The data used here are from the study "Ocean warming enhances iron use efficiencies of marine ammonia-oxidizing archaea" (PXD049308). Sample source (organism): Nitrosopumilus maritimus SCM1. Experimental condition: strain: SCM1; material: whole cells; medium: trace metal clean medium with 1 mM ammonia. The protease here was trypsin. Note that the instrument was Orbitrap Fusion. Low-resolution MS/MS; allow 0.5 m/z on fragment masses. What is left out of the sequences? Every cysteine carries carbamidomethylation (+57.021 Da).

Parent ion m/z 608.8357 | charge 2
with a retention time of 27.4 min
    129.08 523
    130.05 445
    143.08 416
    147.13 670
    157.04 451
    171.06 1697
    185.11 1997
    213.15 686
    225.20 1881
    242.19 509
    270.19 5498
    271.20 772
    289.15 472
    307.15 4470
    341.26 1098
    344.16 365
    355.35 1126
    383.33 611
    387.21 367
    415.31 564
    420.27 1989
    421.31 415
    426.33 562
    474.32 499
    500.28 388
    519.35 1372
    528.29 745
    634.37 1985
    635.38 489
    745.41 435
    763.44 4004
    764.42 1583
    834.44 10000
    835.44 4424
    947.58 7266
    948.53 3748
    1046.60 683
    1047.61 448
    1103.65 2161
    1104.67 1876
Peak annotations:
y1+: 147.13
y2+: 307.15
y3+: 420.27
y4+: 519.35
y5+: 634.37
y6+: 763.44
y7+: 834.44
y8+: 947.58
y8++: 474.32
y9+: 1046.60
y10+: 1103.65
b2+: 171.06
b3+: 270.19
b4+: 383.33
y1-H2O+: 129.08
y2-H2O+: 289.15
y6-H2O+: 745.41
a2+: 143.08
a3+: 242.19
a4+: 355.35
a5+: 426.33
y3+ 13C: 421.31
y5+ 13C: 635.38
y6+ 13C: 764.42
y7+ 13C: 835.44
y8+ 13C: 948.53
y9+ 13C: 1047.61
y10+ 13C: 1104.67
Best match: LGVLAEDVICK
Estimated confidence: secure
Mods: only the fixed ones; Formula: C53H93N13O17S; Theoretical neutral mass: 1215.6533 Da; Bonds covered: 10 of 10; From protein: Uncharacterized protein (Nmar_1328, A9A2I5); Organism: Nitrosopumilus maritimus